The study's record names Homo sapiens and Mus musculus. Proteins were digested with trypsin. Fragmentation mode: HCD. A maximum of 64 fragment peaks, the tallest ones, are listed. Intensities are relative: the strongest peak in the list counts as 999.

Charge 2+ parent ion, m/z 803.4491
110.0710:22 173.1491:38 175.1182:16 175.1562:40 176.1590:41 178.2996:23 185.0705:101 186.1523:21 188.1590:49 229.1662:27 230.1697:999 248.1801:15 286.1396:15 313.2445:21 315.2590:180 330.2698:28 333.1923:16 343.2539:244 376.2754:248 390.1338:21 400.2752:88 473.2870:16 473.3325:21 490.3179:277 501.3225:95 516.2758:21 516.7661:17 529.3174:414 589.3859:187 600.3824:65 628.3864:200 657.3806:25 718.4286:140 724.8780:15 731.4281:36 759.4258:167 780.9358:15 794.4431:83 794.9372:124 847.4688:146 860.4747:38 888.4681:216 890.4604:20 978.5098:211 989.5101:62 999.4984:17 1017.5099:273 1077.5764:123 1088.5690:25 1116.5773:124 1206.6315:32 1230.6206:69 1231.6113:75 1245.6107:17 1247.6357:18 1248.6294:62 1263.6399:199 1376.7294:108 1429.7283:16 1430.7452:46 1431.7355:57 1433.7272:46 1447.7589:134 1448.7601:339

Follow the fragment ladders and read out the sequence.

The precursor has m/z 803.4491 and charge 2+, which gives a neutral mass of 1604.884 Da.

With water plus a proton (19.018) as the starting point, the y ladder from the C-terminus reads:
y1 376.2754: +357.2576 = K(+229.16)
y2 490.3179: +114.0425 = N
y3 589.3859: +99.0680 = V
y4 718.4286: +129.0427 = E
y5 847.4688: +129.0402 = E
y6 978.5098: +131.0410 = M
y7 1077.5764: +99.0666 = V
y8 1206.6315: +129.0551 = E
y9 1263.6399: +57.0084 = G
End of the y ladder to MH+: 342.25 = L/I with the terminal +229.16

For the b series, read from the N-terminus and start from a proton (1.007):
b1 343.2539: +342.2466 = L/I with the terminal +229.16
b2 400.2752: +57.0213 = G
b3 529.3174: +129.0422 = E
b4 628.3864: +99.0690 = V
b5 759.4258: +131.0394 = M
b6 888.4681: +129.0423 = E
b7 1017.5099: +129.0418 = E
b8 1116.5773: +99.0674 = V
b9 1230.6206: +114.0433 = N
Going from the last b ion to the whole peptide (MH+ minus water): 357.26 = K(+229.16)

Record: peptide (tmt)-LGEVMEEVNK(tmt), matched; mass 1604.885 Da, calculated. The masses do not tell L from I, so that choice is not read from the ladders.

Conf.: firm, 99%
Fragment matches: intact tag 230.1697, internal GEV 286.1396, a1 315.2590, b1 343.2539, y1 376.2754, internal MEE 390.1338, b2 400.2752, y2-NH3 473.2870, y2 490.3179, a3 501.3225, b3 529.3174, y3 589.3859, b4 628.3864, y4 718.4286, a5 731.4281, b5 759.4258, prec-H2O^2 794.4431, prec-NH3^2 794.9372, y5 847.4688, a6 860.4747, b6 888.4681, y6 978.5098, a7 989.5101, b7-H2O 999.4984, b7 1017.5099, y7 1077.5764, b8 1116.5773, y8 1206.6315, b9 1230.6206, y9 1263.6399